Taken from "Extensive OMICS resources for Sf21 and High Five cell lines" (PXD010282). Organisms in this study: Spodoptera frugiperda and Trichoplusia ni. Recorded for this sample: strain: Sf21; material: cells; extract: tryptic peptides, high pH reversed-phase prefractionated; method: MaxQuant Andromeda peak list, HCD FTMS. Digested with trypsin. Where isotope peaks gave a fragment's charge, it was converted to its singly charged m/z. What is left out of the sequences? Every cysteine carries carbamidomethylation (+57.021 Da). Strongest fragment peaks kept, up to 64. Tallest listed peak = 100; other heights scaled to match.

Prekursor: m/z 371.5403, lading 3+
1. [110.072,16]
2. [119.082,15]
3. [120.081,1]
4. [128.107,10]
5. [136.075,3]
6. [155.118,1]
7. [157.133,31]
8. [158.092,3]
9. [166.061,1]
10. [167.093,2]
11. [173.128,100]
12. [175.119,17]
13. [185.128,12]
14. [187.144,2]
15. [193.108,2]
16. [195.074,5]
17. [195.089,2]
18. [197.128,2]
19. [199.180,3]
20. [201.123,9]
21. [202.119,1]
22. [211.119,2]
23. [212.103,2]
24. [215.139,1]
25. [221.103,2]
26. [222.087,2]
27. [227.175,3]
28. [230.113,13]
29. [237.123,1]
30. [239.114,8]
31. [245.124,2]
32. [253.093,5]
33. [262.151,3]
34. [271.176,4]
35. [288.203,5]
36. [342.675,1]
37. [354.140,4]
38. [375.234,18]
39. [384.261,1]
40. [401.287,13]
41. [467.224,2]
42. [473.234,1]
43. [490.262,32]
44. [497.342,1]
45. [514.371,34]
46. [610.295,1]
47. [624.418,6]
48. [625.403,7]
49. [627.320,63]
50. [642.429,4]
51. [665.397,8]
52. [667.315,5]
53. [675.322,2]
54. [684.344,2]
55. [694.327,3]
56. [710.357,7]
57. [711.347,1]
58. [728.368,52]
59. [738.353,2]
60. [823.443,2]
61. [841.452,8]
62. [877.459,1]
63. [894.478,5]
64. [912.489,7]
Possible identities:
#1 SIALTHDLSR - 99%
Calculated monoisotopic mass: 1111.5986 Da
Precursor error: +0.4 ppm
Intensity explained: 72%
Cleavages seen: 8 of 9
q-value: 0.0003
Order not shown by the fragments: S1-I2
Peaks accounted for: 175.119 y1, 262.151 y2, 375.234 y3, 490.262 y4, 627.320 y5, 728.368 y6, 841.452 y7, 912.489 y8, 201.123 b2, 158.092 y1-NH3, 245.124 y2-NH3, 473.234 y4-NH3, 237.123 y4-NH3 2+, 610.295 y5-NH3, 710.357 y6-H2O, 711.347 y6-NH3, 823.443 y7-H2O, 894.478 y8-H2O, 173.128 a2, 157.133 int. IA-CO, 185.128 int. IA, 187.144 int. LT-CO, 197.128 int. LT-H2O, 211.119 int. TH-CO, 215.139 int. LT, 221.103 int. TH-H2O, 239.114 int. TH, 253.093 int. HD, 354.140 int. THD, 467.224 int. LTHD, 110.072 immonium H